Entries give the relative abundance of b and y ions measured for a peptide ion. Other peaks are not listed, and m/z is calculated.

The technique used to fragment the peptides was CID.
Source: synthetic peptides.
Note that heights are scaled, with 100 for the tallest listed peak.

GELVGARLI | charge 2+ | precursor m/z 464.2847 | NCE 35
132.102 1 y1
187.071 7 b2
236.666 1 y4++
245.186 7 y2
300.155 30 b3
314.711 1 y6++
342.195 1 b7++
371.253 38 y7++
399.224 67 b4
401.287 7 y3
435.774 1 y8++
456.245 17 b5
472.324 13 y4
527.282 5 b6
529.346 100 y5
628.414 34 y6
683.383 9 b7
741.498 8 y7
796.468 14 b8

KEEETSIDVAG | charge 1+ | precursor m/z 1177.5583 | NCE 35
361.172 1 y4
387.187 1 b3
474.256 1 y5
516.230 4 b4
561.288 1 y6
617.278 7 b5
662.336 1 y7
704.310 5 b6
791.378 2 y8
817.394 36 b7
920.421 1 y9
932.421 69 b8
1031.489 100 b9
1049.463 3 y10
1102.526 99 b10

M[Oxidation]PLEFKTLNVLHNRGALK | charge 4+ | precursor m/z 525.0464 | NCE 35
166.121 1 y3++
182.124 1 y5+++
220.138 1 y6+++
245.095 3 b2
260.197 2 y2
265.824 1 y7+++
272.682 1 y5++
303.519 1 y8+++
329.703 1 y6++
331.234 2 y3
358.180 3 b3
374.556 2 y10+++
381.696 1 b6++
388.255 1 y4
398.233 4 y7++
412.251 4 y11+++
432.220 1 b7++
445.933 10 y12+++
454.775 13 y8++
480.595 3 b12+++
487.222 11 b4
488.632 8 y13+++
488.762 12 b8++
504.309 18 y9++
518.610 1 b13+++
544.357 1 y5
570.643 2 b14+++
580.669 15 y15+++
589.651 2 b15+++
595.318 3 b10++
613.330 7 b16+++
617.873 23 y11++
618.363 23 y16+++
634.291 6 b5
651.024 100 b17+++
658.399 5 y6
668.396 25 y12++
720.389 1 b12++
732.444 4 y13++
762.385 4 b6
777.411 1 b13++
795.458 2 y7
805.978 2 y14++
855.461 1 b14++
863.433 1 b7
870.499 2 y15++
908.542 1 y8
919.491 1 b16++
975.568 1 y17++
976.517 1 b8
1007.611 1 y9
1090.560 1 b9
1121.654 1 y10
1189.629 1 b10
1302.713 1 b11

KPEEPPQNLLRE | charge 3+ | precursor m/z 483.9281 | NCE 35
148.060 5 y1
178.102 1 b3++
209.126 2 y3++
226.155 8 b2
242.624 1 b4++
265.668 3 y4++
291.150 3 b5++
304.162 17 y2
322.690 17 y5++
339.676 13 b6++
355.198 4 b3
403.706 72 b7++
417.246 100 y3
435.246 29 y7++
460.727 44 b8++
484.240 1 b4
517.269 76 b9++
530.330 26 y4
548.293 2 y9++
573.811 8 b10++
581.293 19 b5
612.815 1 y10++
644.373 79 y5
651.862 43 b11++
661.341 4 y11++
678.346 5 b6
772.431 4 y6
806.404 9 b7
869.484 2 y7
920.447 3 b8
966.537 1 y8
1033.531 1 b9
1146.615 1 b10

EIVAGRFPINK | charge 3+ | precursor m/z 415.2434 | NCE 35
147.113 1 y1
236.150 3 y4++
243.134 2 b2
261.156 2 y2
309.684 1 y5++
313.685 1 b6++
342.202 1 b3
374.240 1 y3
387.735 6 y6++
416.245 8 y7++
451.764 100 y8++
470.261 1 b5
471.293 16 y4
501.298 20 y9++
618.361 2 y5
773.430 1 b7
870.483 1 b8

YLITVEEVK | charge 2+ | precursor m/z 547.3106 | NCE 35
246.181 2 y2
277.155 50 b2
302.171 1 y5++
352.695 1 y6++
375.224 2 y3
390.239 13 b3
409.237 5 y7++
465.779 1 y8++
491.286 5 b4
504.266 12 y4
590.355 4 b5
603.335 12 y5
704.383 57 y6
719.397 1 b6
817.467 100 y7
848.440 2 b7
930.551 3 y8
947.508 3 b8

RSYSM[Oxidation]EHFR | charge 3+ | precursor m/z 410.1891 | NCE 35
122.574 1 b2++
175.119 20 y1
204.106 1 b3++
230.127 57 y3++
244.140 38 b2
247.622 2 b4++
294.648 8 y4++
321.139 4 b5++
322.187 92 y2
368.166 15 y5++
407.204 1 b3
411.682 1 y6++
454.190 18 b7++
459.246 100 y3
493.213 8 y7++
494.236 44 b4
527.724 15 b8++
536.729 26 y8++
588.289 48 y4
641.271 17 b5
735.324 3 y5
770.314 17 b6
822.356 2 y6
907.373 1 b7
985.420 1 y7
1072.452 1 y8

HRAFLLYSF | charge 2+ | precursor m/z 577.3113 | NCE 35
166.086 3 y1
253.118 18 y2
294.167 4 b2
313.182 2 b5++
365.204 1 b3
369.724 10 b6++
416.182 11 y3
451.256 64 b7++
494.772 100 b8++
512.273 8 b4
529.266 3 y4
625.357 15 b5
642.350 2 y5
738.441 46 b6
789.418 1 y6
860.455 2 y7
901.504 33 b7
988.536 11 b8
1016.556 1 y8

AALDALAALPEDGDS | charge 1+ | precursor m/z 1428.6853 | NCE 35
442.230 2 b5
522.168 1 y5
555.314 5 b6
619.221 30 y6
626.351 16 b7
697.388 62 b8
732.305 32 y7
803.342 9 y8
810.472 100 b9
874.379 9 y9
907.525 1 b10
987.463 4 y10
1036.567 2 b11
1058.500 3 y11
1151.594 4 b12
1173.527 1 y12
1208.616 3 b13
1286.611 2 y13
1323.643 14 b14
1357.648 1 y14

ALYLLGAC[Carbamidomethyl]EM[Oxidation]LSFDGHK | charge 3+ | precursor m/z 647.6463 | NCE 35
185.128 1 b2
284.172 1 y2
302.148 1 y5++
341.193 1 y3
345.664 1 y6++
348.192 8 b3
402.206 1 y7++
456.220 1 y4
461.276 13 b4
475.724 1 y8++
540.245 1 y9++
574.360 26 b5
603.289 1 y5
620.260 5 y10++
631.381 5 b6
655.779 2 y11++
684.290 100 y12++
690.321 1 y6
702.419 2 b7
740.832 46 y13++
797.374 29 y14++
803.405 1 y7
862.449 1 b8
878.905 84 y15++
897.913 1 b16++
935.447 1 y16++
950.440 1 y8
991.492 1 b9
1079.483 1 y9
1138.527 1 b10
1310.550 1 y11
1338.643 1 b12

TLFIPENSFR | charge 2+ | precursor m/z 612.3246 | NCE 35
175.119 1 y1
215.139 8 b2
322.187 1 y2
326.656 1 y5++
362.207 33 b3
375.182 7 y6++
409.219 1 y3
431.725 2 y7++
475.292 30 b4
505.259 10 y8++
523.262 1 y4
561.801 1 y9++
572.344 1 b5
652.305 1 y5
701.387 1 b6
749.358 100 y6
815.430 1 b7
862.442 13 y7
902.462 1 b8
1009.510 27 y8
1049.530 1 b9
1122.594 1 y9

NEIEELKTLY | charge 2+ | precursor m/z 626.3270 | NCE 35
182.081 21 y1
244.093 27 b2
295.165 13 y2
319.200 1 y5++
357.177 44 b3
396.213 15 y3
448.242 2 y7++
479.248 32 b8++
486.219 18 b4
504.784 9 y8++
524.308 44 y4
535.790 55 b9++
569.306 4 y9++
615.262 16 b5
637.392 13 y5
728.346 38 b6
766.435 21 y6
856.441 20 b7
895.477 64 y7
957.489 39 b8
1008.561 49 y8
1070.573 100 b9
1137.604 1 y9

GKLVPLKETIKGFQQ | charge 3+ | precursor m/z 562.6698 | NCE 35
186.124 10 b2
275.135 1 y2
299.208 5 b3
304.164 1 y5++
360.706 1 y6++
398.276 24 b4
411.229 1 y7++
422.203 1 y3
433.279 5 b8++
475.751 1 y8++
479.225 4 y4
483.803 3 b9++
495.329 1 b5
539.798 5 y9++
540.345 9 b10++
596.340 1 y10++
604.392 8 b11++
607.320 8 y5
608.413 6 b6
632.903 1 b12++
644.867 59 y11++
694.401 20 y12++
706.437 11 b13++
720.404 5 y6
736.508 7 b7
750.943 61 y13++
770.466 100 b14++
821.452 7 y7
865.551 1 b8
950.494 5 y8
966.598 1 b9
1078.589 1 y9
1079.682 2 b10
1191.673 1 y10
1207.777 1 b11
1288.726 1 y11

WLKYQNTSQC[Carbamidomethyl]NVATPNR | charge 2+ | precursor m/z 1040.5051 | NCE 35
300.171 2 b2
386.215 31 y3
428.266 3 b3
487.262 21 y4
511.259 1 b8++
530.254 1 y9++
558.299 28 y5
573.770 4 y10++
575.288 1 b9++
591.329 15 b4
624.294 1 y11++
655.303 1 b10++
657.368 8 y6
712.325 1 b11++
719.388 7 b5
745.344 1 y13++
771.411 10 y7
797.378 1 b13++
826.876 2 y14++
833.430 7 b6
890.923 100 y15++
896.428 1 b15++
931.441 20 y8
934.478 9 b7
947.465 8 y16++
953.449 2 b16++
1021.510 4 b8
1059.500 10 y9
1146.532 29 y10
1149.569 6 b9
1247.580 20 y11
1309.599 3 b10
1361.623 30 y12
1423.642 5 b11
1489.681 26 y13
1522.711 17 b12
1593.748 19 b13
1652.745 35 y14
1694.796 35 b14
1780.839 3 y15
1791.848 1 b15
1905.891 2 b16